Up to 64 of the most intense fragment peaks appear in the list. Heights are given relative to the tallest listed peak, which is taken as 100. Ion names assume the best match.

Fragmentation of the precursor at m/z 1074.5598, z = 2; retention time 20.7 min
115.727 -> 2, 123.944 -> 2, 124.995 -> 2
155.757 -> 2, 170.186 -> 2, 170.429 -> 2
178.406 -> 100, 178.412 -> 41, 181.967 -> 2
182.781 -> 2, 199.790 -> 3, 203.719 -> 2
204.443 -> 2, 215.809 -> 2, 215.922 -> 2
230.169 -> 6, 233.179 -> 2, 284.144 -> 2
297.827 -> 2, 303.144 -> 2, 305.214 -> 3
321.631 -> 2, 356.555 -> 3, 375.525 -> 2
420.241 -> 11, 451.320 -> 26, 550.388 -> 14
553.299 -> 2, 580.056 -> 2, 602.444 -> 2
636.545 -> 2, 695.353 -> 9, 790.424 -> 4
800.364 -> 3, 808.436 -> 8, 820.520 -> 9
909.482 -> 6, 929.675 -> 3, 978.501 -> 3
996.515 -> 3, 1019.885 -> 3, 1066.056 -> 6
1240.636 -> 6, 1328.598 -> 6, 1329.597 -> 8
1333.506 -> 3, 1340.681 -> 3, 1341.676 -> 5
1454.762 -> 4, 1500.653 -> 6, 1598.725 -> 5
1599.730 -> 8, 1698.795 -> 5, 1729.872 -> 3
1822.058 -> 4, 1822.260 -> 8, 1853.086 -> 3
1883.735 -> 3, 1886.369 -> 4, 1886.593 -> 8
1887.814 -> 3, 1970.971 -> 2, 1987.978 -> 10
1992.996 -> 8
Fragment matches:
305.214	tag ion
420.241	b_1
451.320	y_1
550.388	y_2
695.353	b_4
790.424	b_5-18
808.436	b_5
820.520	y_5
909.482	b_6
978.501	b_7-18
996.515	b_7
1328.598	b_10
1329.597	b_10+i
1340.681	y_10
1598.725	b_13
1599.730	b_13+i
What it could be:
* [TMTpro]-DTSSITSC[Carbamidomethyl]GDGNVVK[TMTpro] (high)
Chemical formula: C76[13C]14H152N20[15N]4O33S; Precursor mass error: +1.2 ppm; Explained intensity: 30%; Bonds covered: 8 of 14; Protein match: Nuclear receptor coactivator 3 (NCOA3, Q9Y6Q9); Protein positions: 709-723; Species: Homo sapiens; Stretches of unproven order: T2-S4, C8-D10, G11-V13

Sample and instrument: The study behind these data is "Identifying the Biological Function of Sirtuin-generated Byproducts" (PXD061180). The sample was sourced from Homo sapiens. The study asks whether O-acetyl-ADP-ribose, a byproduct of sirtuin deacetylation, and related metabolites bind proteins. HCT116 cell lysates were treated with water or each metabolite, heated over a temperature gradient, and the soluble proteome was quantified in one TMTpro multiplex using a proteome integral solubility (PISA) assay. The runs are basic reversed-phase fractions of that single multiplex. The peptides come from proteins digested with trypsin. Fragmentation by HCD; spectra measured on Orbitrap Fusion Lumos.